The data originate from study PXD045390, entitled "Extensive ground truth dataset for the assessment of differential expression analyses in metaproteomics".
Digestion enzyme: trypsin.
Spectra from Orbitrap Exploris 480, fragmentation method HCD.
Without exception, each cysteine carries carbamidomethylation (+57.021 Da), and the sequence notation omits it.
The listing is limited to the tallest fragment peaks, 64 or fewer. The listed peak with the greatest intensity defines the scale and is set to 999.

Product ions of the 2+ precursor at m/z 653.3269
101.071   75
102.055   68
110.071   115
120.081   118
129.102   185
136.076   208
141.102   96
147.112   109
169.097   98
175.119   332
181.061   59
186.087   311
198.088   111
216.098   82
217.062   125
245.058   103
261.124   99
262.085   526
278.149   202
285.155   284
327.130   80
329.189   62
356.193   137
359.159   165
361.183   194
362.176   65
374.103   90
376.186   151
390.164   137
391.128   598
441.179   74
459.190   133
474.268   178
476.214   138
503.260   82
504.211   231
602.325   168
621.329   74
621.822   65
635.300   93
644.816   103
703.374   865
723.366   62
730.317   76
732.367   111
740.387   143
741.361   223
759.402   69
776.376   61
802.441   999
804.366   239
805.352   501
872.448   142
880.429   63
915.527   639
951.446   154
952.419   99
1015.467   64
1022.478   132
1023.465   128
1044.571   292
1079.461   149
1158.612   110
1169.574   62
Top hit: M[+15.9949]NEIVTQIADR
Estimated confidence: confident
Competing matches: none close
Modifications: oxidation on M1 | Chemical formula: C53H92N16O20S | Cleavages seen: 9 of 10 | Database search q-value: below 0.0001 | Observed mass: 1304.639 Da | Order not shown by the fragments: A9-D10
Peak annotations:
y(7)+	802.44
y(6)+	703.37
y(8)+	915.53
b(3)+	391.13
b(2)+	262.09
y(1)+	175.12
y(9)+	1044.57
b(4)+	504.21
y(3)+	361.18
y(4)+	474.27
y(5)+	602.33
a(4)+	476.21
b(2)-CH4SO+	198.09
y(10)+	1158.61
b(2)-NH3+	245.06
prec-NH3++	644.82
b(3)-NH3+	374.10
b(3)-CH4SO+	327.13
Q immonium	101.07
prec-CH4SO++	621.33
E immonium	102.06